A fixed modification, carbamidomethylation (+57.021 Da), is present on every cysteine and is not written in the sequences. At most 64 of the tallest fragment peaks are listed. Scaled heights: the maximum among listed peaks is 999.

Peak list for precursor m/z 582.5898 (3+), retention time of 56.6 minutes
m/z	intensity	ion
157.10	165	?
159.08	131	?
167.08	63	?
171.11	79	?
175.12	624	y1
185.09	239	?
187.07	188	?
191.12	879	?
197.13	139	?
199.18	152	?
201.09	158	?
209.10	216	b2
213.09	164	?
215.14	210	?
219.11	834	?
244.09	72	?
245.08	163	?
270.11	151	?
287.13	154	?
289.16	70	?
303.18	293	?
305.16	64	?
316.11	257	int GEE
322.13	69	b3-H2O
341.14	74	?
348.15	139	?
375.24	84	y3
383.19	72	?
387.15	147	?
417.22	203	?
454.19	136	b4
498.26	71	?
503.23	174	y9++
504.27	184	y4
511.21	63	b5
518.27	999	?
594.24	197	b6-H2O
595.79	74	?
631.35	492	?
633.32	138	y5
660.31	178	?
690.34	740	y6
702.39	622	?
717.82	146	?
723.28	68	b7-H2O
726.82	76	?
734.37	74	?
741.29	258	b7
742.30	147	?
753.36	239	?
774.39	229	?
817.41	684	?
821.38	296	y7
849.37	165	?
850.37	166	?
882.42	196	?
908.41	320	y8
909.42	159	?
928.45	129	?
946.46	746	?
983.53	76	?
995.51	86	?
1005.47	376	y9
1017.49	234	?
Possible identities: {"HAMNGTEPSMGEESIR": 0.99}
Error: -1.9 ppm; Backbone bonds with an ion: 11 of 15; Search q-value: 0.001; Source protein: Elongation factor Tu (tuf1, Q5LMR5); Order not fixed by the main ion series: H1-A2, M3-N4, T6-E7, S14-I15

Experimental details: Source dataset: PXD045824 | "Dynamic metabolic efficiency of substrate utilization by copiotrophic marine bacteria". Species in the dataset: Alteromonas macleodii and Ruegeria pomeroyi DSS-3. Conditions of this sample: strain: DSS-3; material: cells; medium: acetate. Digestion of the proteins employed trypsin. MS/MS acquired on Orbitrap Fusion.